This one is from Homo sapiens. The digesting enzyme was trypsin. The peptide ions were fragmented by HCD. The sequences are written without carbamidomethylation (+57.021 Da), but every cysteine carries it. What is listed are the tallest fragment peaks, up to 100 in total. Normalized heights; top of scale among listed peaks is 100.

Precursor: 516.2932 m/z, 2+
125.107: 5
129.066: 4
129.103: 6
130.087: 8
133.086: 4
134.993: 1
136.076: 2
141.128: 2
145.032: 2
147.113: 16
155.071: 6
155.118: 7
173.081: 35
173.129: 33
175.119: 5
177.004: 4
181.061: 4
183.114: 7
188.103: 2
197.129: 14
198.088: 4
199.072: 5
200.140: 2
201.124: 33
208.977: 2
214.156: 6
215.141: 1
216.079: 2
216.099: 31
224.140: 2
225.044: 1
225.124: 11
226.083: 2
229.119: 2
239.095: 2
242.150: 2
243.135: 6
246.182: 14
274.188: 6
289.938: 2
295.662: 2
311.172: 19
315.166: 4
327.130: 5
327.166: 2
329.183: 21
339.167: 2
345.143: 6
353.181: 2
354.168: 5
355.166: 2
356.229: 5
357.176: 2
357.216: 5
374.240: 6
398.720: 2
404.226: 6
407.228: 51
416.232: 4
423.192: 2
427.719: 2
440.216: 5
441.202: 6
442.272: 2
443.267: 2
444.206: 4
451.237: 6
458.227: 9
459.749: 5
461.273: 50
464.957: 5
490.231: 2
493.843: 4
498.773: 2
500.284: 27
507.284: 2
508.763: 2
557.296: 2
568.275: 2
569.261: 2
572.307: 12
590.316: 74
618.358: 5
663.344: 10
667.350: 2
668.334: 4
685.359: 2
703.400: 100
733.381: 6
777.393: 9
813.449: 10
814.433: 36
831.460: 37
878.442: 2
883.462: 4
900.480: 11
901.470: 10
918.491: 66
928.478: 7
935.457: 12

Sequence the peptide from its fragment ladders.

With m/z 516.2932 and charge 2+, the precursor has a neutral mass of 1030.572 Da.

y ions: C-terminus first, starting mass water plus a proton (19.018):
y1 147.113: +128.095 = K
y2 246.182: +99.069 = V
y3 374.240: +128.058 = Q
y4 461.273: +87.033 = S
y5 590.316: +129.043 = E
y6 703.400: +113.084 = L/I
y7 831.460: +128.060 = Q
y8 918.491: +87.031 = S
MH+ minus the last y ion: 113.09 = L/I

Reading the b ions from the N-terminus, with a proton (1.007) as the start:
b2 201.124: +200.117 = a gap (could be L/I + S, or T + V, in either order)
b3 329.183: +128.059 = Q
b4 442.272: +113.089 = L/I

Match = LSQLESQVK, mass (calc.) = 1030.566 Da. The masses do not tell L from I, so that choice is not read from the ladders.

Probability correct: 99%
Ion assignments:
| m/z | ion |
|---|---|
| 129.103 | y(1)-H2O |
| 130.087 | y(1)-NH3 |
| 147.113 | y(1) |
| 173.129 | a(2) |
| 183.114 | b(2)-H2O |
| 188.103 | int. SQ-CO |
| 198.088 | int. SQ-H2O |
| 201.124 | b(2) |
| 214.156 | int. QL-CO |
| 215.141 | int. LE-CO |
| 216.099 | int. SQ |
| 225.124 | int. LE-H2O |
| 242.150 | int. QL |
| 243.135 | int. LE |
| 246.182 | y(2) |
| 295.662 | y(5)^2+ |
| 311.172 | b(3)-H2O |
| 315.166 | int. SQV |
| 327.130 | int. ESQ-H2O |
| 329.183 | b(3) |
| 345.143 | int. ESQ |
| 356.229 | y(3)-H2O |
| 357.216 | y(3)-NH3 |
| 374.240 | y(3) |
| 407.228 | y(7)-H2O^2+ |
| 416.232 | y(7)^2+ |
| 442.272 | b(4) |
| 443.267 | y(4)-H2O |
| 451.237 | y(8)-NH3^2+ |
| 458.227 | int. SQLE |
| 459.749 | y(8)^2+ |
| 461.273 | y(4) |
| 507.284 | p-H2O^2+ |
| 572.307 | y(5)-H2O |
| 590.316 | y(5) |
| 703.400 | y(6) |
| 813.449 | y(7)-H2O |
| 814.433 | y(7)-NH3 |
| 831.460 | y(7) |
| 900.480 | y(8)-H2O |
| 901.470 | y(8)-NH3 |
| 918.491 | y(8) |